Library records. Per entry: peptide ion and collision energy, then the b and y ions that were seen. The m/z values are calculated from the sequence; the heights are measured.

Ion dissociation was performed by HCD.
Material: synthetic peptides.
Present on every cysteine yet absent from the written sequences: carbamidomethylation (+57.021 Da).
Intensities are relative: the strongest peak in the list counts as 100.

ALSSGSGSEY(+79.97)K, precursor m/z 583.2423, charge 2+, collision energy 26
1094.440 (1.0) [y10];
1019.372 (1.0) [b10];
981.356 (100.0) [y9];
894.324 (33.0) [y8];
807.292 (31.0) [y7];
750.271 (12.0) [y6];
663.239 (13.0) [y5];
606.217 (5.0) [y4];
547.724 (9.0) [y10^2];
519.185 (2.0) [y3];
491.182 (26.0) [y9^2];
447.666 (4.0) [y8^2];
416.214 (1.0) [b5];
404.150 (1.0) [y7^2];
390.142 (8.0) [y2];
272.160 (12.0) [b3];
185.128 (46.0) [b2];
147.113 (4.0) [y1]

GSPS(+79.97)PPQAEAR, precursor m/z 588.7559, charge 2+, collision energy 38
768.400 (52.0) [y7];
671.347 (100.0) [y6];
574.294 (15.0) [y5];
516.729 (3.0) [y9^2];
446.236 (11.0) [y4];
384.704 (36.0) [y7^2];
375.199 (5.0) [y3];
336.177 (11.0) [y6^2];
246.156 (21.0) [y2];
175.119 (19.0) [y1];
145.061 (3.0) [b2]

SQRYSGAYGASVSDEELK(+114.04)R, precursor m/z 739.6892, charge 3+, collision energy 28
1304.644 (6.0) [y11];
1227.575 (7.0) [b12];
1176.585 (20.0) [y9];
1128.507 (17.0) [b11];
1089.553 (21.0) [y8];
1041.475 (17.0) [b10];
990.485 (100.0) [y7];
970.438 (16.0) [b9];
913.416 (18.0) [b8];
903.453 (31.0) [y6];
788.426 (14.0) [y5];
750.353 (22.0) [b7];
734.357 (12.0) [y12^2];
659.383 (16.0) [y4];
588.796 (5.0) [y9^2];
564.757 (12.0) [b11^2];
545.280 (7.0) [y8^2];
530.341 (10.0) [y3];
521.241 (11.0) [b10^2];
495.746 (4.0) [y7^2];
485.723 (10.0) [b9^2];
417.257 (9.0) [y2];
216.098 (8.0) [b2];
175.119 (12.0) [y1]

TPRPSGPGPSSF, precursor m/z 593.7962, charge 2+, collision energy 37
1085.537 (2.0) [y11];
1021.506 (4.0) [b11];
988.485 (3.0) [y10];
934.474 (10.0) [b10];
832.384 (2.0) [y9];
750.389 (100.0) [b8];
693.368 (4.0) [b7];
648.299 (4.0) [y7];
596.315 (43.0) [b6];
591.277 (7.0) [y6];
543.272 (1.0) [y11^2];
539.294 (7.0) [b5];
494.225 (2.0) [y5];
467.741 (3.0) [b10^2];
437.203 (11.0) [y4];
424.225 (6.0) [b9^2];
375.698 (9.0) [b8^2];
355.209 (14.0) [b3];
347.188 (5.0) [b7^2];
340.150 (2.0) [y3];
298.661 (1.0) [b6^2];
253.118 (24.0) [y2];
199.108 (2.0) [b2];
166.086 (31.0) [y1]

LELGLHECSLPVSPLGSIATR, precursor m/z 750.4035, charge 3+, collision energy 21
1435.725 (10.0) [b13];
1348.693 (11.0) [b12];
1152.572 (48.0) [b10];
1097.631 (24.0) [y11];
1039.488 (10.0) [b9];
1004.038 (5.0) [y19^2];
1000.579 (7.0) [y10];
952.456 (2.0) [b8];
947.496 (2.0) [y18^2];
901.510 (40.0) [y9];
895.461 (1.0) [b17^2];
851.945 (2.0) [b16^2];
823.435 (4.0) [b15^2];
814.478 (65.0) [y8];
792.425 (1.0) [b7];
766.893 (6.0) [b14^2];
718.366 (27.0) [b13^2];
717.425 (6.0) [y7];
674.850 (17.0) [b12^2];
625.316 (19.0) [b11^2];
605.861 (2.0) [y12^2];
604.341 (22.0) [y6];
576.790 (15.0) [b10^2];
549.319 (100.0) [y11^2];
547.320 (5.0) [y5];
520.247 (7.0) [b9^2];
460.288 (2.0) [y4];
451.259 (37.0) [y9^2];
407.743 (50.0) [y8^2];
347.204 (3.0) [y3];
276.167 (2.0) [y2];
243.134 (4.0) [b2]

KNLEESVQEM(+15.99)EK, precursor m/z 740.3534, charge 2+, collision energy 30
1351.605 (100.0) [y11];
1333.594 (16.7) [b11];
1237.562 (100.0) [y10];
1124.478 (100.0) [y9];
1057.516 (33.3) [b9];
995.435 (100.0) [y8];
928.473 (33.3) [b8];
800.415 (33.3) [b7];
779.360 (33.3) [y6];
680.292 (50.0) [y5];
614.314 (50.0) [b5];
552.233 (50.0) [y4];
485.272 (33.3) [b4];
423.191 (33.3) [y3];
356.229 (50.0) [b3];
276.155 (33.3) [y2];
243.145 (33.3) [b2];
147.113 (66.7) [y1]

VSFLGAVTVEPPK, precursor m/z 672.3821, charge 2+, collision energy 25
1244.688 (5.0) [y12];
1157.656 (9.0) [y11];
1010.588 (24.0) [y10];
1003.546 (4.0) [b10];
897.504 (100.0) [y9];
840.483 (17.0) [y8];
775.435 (2.0) [b8];
769.445 (24.0) [y7];
674.387 (6.0) [b7];
670.377 (27.0) [y6];
622.848 (2.0) [y12^2];
579.332 (14.0) [y11^2];
575.319 (10.0) [b6];
569.329 (6.0) [y5];
505.798 (3.0) [y10^2];
504.282 (3.0) [b5];
470.261 (8.0) [y4];
447.260 (14.0) [b4];
341.218 (49.0) [y3];
334.176 (27.0) [b3];
244.166 (3.0) [y2];
187.108 (7.0) [b2]

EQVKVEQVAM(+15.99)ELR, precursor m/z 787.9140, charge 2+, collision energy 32
1317.719 (12.0) [y11];
1218.651 (34.0) [y10];
1090.556 (71.0) [y9];
991.488 (81.0) [y8];
940.510 (6.0) [b8];
862.445 (30.0) [y7];
841.441 (3.0) [b7];
734.387 (18.0) [y6];
723.393 (2.0) [y12^2];
713.383 (9.0) [b6];
659.363 (20.0) [y11^2];
635.318 (21.0) [y5];
609.829 (34.0) [y10^2];
584.340 (36.0) [b5];
564.281 (6.0) [y4];
485.272 (8.0) [b4];
417.246 (6.0) [y3];
357.177 (29.0) [b3];
288.203 (31.0) [y2];
258.108 (100.0) [b2];
175.119 (26.0) [y1]

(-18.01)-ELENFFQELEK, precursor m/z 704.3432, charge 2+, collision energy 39
1054.520 (10.0) [y8];
1019.447 (2.0) [b8];
940.477 (24.0) [y7];
793.409 (89.0) [y6];
762.346 (5.0) [b6];
646.341 (48.0) [y5];
615.277 (66.0) [b5];
518.282 (69.0) [y4];
468.209 (34.0) [b4];
389.239 (66.0) [y3];
354.166 (61.0) [b3];
276.155 (35.0) [y2];
225.123 (100.0) [b2];
147.113 (62.0) [y1]

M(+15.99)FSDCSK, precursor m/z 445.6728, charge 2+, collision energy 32
743.303 (41.0) [y6];
596.234 (100.0) [y5];
509.202 (37.0) [y4];
394.175 (83.0) [y3];
234.145 (52.0) [y2];
147.113 (47.0) [y1]

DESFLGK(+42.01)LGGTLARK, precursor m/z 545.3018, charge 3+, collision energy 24
815.510 (2.0) [y8];
702.426 (4.0) [y7];
695.414 (100.0) [y13^2];
651.898 (24.0) [y12^2];
592.261 (1.0) [b5];
578.364 (27.0) [y11^2];
521.822 (27.0) [y10^2];
493.311 (2.0) [y9^2];
479.177 (1.0) [b4];
408.259 (2.0) [y8^2];
351.716 (1.0) [y7^2];
332.109 (4.0) [b3];
245.077 (18.0) [b2]

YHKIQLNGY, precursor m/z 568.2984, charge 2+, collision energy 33
972.526 (4.0) [y8];
897.494 (4.0) [b7];
835.467 (30.0) [y7];
783.451 (17.0) [b6];
670.367 (21.0) [b5];
542.309 (21.0) [b4];
486.767 (19.0) [y8^2];
477.761 (12.0) [b8^2];
466.230 (5.0) [y4];
429.224 (18.0) [b3];
392.229 (11.0) [b6^2];
353.146 (9.0) [y3];
301.130 (100.0) [b2];
239.103 (44.0) [y2];
182.081 (63.0) [y1]